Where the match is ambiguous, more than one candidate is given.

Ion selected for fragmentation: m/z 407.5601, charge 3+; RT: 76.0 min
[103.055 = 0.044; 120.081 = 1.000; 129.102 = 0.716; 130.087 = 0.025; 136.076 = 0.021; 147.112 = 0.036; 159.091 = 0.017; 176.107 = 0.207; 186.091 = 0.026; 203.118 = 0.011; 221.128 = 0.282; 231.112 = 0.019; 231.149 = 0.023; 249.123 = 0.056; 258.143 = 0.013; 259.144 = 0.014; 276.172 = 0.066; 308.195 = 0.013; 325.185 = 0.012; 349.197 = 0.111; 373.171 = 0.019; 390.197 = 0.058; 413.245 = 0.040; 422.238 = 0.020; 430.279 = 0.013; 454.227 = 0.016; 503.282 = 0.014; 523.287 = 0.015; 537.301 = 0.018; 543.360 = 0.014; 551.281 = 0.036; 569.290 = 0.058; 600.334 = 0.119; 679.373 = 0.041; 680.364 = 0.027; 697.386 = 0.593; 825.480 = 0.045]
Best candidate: FTFKPPINEK (99%)
Formula: C59H89N13O15 | Calculated monoisotopic mass: 1219.6601 Da | Precursor error: -1.3 ppm | Share of listed intensity explained: 88% | Cleavages seen: 8 of 9 | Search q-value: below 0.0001 | Neutral mass: 1219.658 Da | Order taken from the database: N8-E9
Annotated peaks: 120.081 F immonium, 129.102 y1-H2O, 130.087 y1-NH3, 147.112 y1, 221.128 a2, 231.112 b2-H2O, 249.123 b2, 258.143 y2-H2O, 276.172 FK internal, 308.195 PPI internal, 325.185 PIN internal, 349.197 y6^2, 373.171 y3-NH3, 390.197 y3, 413.245 y7^2, 422.238 PPIN internal, 454.227 PINE internal, 503.282 y4, 537.301 y9^2, 551.281 PPINE internal, 600.334 y5, 679.373 y6-H2O, 680.364 y6-NH3, 697.386 y6, 825.480 y7

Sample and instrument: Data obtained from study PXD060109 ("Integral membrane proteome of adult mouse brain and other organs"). Material from Mus musculus was analysed. Conditions of this sample: genotype: wild type; material: kidney; extract: integral membrane fraction (carbonate-extracted); time: adult. Digestion: trypsin.